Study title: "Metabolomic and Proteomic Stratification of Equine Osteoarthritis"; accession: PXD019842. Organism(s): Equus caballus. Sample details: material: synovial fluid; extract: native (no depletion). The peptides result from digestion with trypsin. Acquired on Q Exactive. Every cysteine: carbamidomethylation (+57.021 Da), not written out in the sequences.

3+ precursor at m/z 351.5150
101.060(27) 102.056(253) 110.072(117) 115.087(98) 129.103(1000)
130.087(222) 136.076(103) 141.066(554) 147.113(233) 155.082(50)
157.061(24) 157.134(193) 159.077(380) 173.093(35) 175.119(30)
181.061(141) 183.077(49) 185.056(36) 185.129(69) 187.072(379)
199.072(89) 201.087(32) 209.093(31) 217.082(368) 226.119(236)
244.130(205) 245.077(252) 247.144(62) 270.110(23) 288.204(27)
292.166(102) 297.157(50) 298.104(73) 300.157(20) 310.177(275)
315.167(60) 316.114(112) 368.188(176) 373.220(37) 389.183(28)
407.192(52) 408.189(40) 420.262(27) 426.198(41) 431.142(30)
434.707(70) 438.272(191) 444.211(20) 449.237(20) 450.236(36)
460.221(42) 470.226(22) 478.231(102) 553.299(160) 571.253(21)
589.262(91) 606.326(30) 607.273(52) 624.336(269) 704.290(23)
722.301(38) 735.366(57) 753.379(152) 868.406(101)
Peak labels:
| m/z | ion |
|---|---|
| 147.11 | y(1) +K |
| 310.18 | y(2) +Y |
| 438.27 | y(3) +K |
| 553.30 | y(4) +D |
| 624.34 | y(5) +A |
| 753.38 | y(6) +E |
| 868.41 | y(7) +D |
| 434.71 | y(7)^2 |
| 470.23 | y(8)^2 +A |
| 185.13 | b(2) +LA |
| 300.16 | b(3) +D |
| 129.10 | y(1)-18 |
| 130.09 | y(1)-17 |
| 292.17 | y(2)-18 |
| 420.26 | y(3)-18 |
| 606.33 | y(5)-18 |
| 735.37 | y(6)-18 |
| 368.19 | y(6)-18^2 |
| 426.20 | y(7)-17^2 |
| 157.13 | a(2) |
| 298.10 | ADE-18 internal |
| 315.17 | ADK internal |
| 316.11 | ADE internal |
| 407.19 | DKY internal |
| 431.14 | DEAD internal |
| 444.21 | EADK internal |
| 478.23 | ADKY internal |
| 102.06 | E immonium |
| 136.08 | Y immonium |
Proposed peptide: LADEADKYK (0.99)
PTMs: none
Elemental formula: C46H73N11O17
Calculated monoisotopic mass: 1051.5186 Da
Precursor mass error: +4.3 ppm
Bond coverage: 8 of 8
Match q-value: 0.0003
Residues the ladder does not order: none